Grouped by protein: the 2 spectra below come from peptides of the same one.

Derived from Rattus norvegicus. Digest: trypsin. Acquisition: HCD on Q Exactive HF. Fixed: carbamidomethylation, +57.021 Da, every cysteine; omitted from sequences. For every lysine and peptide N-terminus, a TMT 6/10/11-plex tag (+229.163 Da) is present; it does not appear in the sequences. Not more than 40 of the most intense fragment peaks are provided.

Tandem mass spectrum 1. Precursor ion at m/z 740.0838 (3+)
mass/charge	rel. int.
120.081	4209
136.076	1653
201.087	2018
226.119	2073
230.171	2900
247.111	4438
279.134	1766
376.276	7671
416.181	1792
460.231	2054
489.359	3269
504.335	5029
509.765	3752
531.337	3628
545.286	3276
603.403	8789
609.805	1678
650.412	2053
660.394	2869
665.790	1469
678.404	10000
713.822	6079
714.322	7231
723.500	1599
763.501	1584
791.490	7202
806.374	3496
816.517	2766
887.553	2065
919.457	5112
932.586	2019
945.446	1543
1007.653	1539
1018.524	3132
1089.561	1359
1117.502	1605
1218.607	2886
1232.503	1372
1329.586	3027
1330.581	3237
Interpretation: TESGSDLVAEIANVVQK, confident, 99%
Assignments: y3 at 603.40, y1 at 376.28, b7 at 919.46, y2 at 504.34, b6 at 806.37, b8 at 1018.52, cleaved tag at 230.17, b10 at 1218.61, y5 at 816.52, y6 at 887.55, b9 at 1089.56
Likely also present: TISFIPPDGDFELMSYR (3+), giving b3 at 531.34, b4 at 678.40, b5 at 791.49, y7 at 945.45, y9 at 1117.50, y11 at 1329.59

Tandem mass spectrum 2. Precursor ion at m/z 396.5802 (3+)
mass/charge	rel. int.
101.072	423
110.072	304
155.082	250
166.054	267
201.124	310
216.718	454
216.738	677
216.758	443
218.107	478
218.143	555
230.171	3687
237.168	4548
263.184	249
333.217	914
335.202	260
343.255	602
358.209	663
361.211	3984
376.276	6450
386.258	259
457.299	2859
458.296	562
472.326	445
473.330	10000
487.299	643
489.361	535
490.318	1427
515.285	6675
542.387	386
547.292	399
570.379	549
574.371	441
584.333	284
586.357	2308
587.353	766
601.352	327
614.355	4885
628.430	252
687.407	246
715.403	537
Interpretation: MPGVTPK, confident, 98%
Assignments: y2 at 473.33, b3 at 515.29, y1 at 376.28, b4 at 614.36, y2(2+) at 237.17, b1 at 361.21, cleaved tag at 230.17, a4 at 586.36, a1 at 333.22, b5 at 715.40, int(VT) at 201.12, int(PG) at 155.08, a5 at 687.41

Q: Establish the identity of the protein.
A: Peptidylglycine alpha-amidating monooxygenase (Pam, P14925).

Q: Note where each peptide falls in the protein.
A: MPGVTPK (68-74), TESGSDLVAEIANVVQK (420-436).

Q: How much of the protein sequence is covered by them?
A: The coverage comes to 24 of 976 residues, or 2%.